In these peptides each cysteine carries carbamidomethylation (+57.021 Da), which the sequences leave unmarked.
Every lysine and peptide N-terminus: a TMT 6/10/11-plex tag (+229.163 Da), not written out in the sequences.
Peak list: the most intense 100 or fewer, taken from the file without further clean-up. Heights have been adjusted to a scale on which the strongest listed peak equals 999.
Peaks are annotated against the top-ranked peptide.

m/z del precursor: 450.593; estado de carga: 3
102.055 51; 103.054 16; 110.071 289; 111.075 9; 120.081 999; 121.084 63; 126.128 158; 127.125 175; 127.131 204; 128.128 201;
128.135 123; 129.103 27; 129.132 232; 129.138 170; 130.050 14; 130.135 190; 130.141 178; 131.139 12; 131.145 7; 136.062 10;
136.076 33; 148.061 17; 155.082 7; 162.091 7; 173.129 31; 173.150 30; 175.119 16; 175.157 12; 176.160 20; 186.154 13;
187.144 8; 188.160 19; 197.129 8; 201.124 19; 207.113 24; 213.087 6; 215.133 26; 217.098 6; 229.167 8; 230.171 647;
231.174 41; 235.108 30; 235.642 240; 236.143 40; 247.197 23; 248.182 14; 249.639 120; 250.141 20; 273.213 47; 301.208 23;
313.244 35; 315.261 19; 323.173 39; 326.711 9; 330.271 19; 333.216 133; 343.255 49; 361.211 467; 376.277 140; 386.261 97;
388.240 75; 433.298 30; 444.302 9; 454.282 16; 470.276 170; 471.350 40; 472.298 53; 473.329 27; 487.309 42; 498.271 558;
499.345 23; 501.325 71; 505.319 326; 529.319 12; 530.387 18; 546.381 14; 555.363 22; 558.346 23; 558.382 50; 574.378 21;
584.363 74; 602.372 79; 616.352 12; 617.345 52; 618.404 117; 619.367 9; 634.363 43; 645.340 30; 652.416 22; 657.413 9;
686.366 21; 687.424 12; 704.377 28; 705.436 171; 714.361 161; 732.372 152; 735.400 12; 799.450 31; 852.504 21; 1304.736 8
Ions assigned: 148.061 [y1+]; 505.319 [y2+]; 618.404 [y3+]; 705.436 [y4+]; 852.504 [y5+]; 361.211 [b1+]; 498.271 [b2+]; 249.639 [b2++]; 645.340 [b3+]; 323.173 [b3++]; 732.372 [b4+]; 130.050 [y1-H2O+]; 487.309 [y2-H2O+]; 687.424 [y4-H2O+]; 714.361 [b4-H2O+]; 333.216 [a1+]; 470.276 [a2+]; 617.345 [a3+]; 704.377 [a4+]; 173.129 [int. SL-CO]; 201.124 [int. SL]; 207.113 [int. FS-CO]; 217.098 [int. FS-H2O]; 235.108 [int. FS]; 471.350 [int. LK]; 558.382 [int. SLK]; 102.055 [Imm-E]; 110.071 [Imm-H]; 120.081 [Imm-F]; 230.171 [whole tag]; 126.128 [reporter ion]; 127.125 [reporter ion]; 127.131 [reporter ion]; 128.128 [reporter ion]; 128.135 [reporter ion]; 129.132 [reporter ion]; 129.138 [reporter ion]; 130.135 [reporter ion]; 130.141 [reporter ion]; 131.139 [reporter ion]; 131.145 [reporter ion]; 111.075 [Imm-H iso1]; 121.084 [Imm-F iso1]; 231.174 [whole tag iso1]; 250.141 [b2++ iso1]
Peptide candidates: {"MHFSLKE": "almost certain"}
Modified residues: only the fixed ones
Cleavages seen: 6 of 6
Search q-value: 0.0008
From protein: General transcription factor IIF subunit 1 (GTF2F1, P35269)
Position in protein: 511-517
Protein's organism: Homo sapiens
Residues whose order the peaks leave open: none

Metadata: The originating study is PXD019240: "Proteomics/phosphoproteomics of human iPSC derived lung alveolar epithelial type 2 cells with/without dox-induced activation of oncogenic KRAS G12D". The biological material was derived from Homo sapiens. The sample: strain: iPSC line with NKX2-1 GFP and SFTPC tdTomato reporters; material: iPSC-derived alveolar epithelial type 2 cells; genotype: doxycycline-inducible KRAS G12D in AAVS1; extract: whole proteome; tmt mix: doxycycline vs vehicle. Protease: trypsin. MS instrument: Q Exactive HF-X. Multiply charged fragments may be listed at their singly charged m/z, since the data were charge-deconvoluted.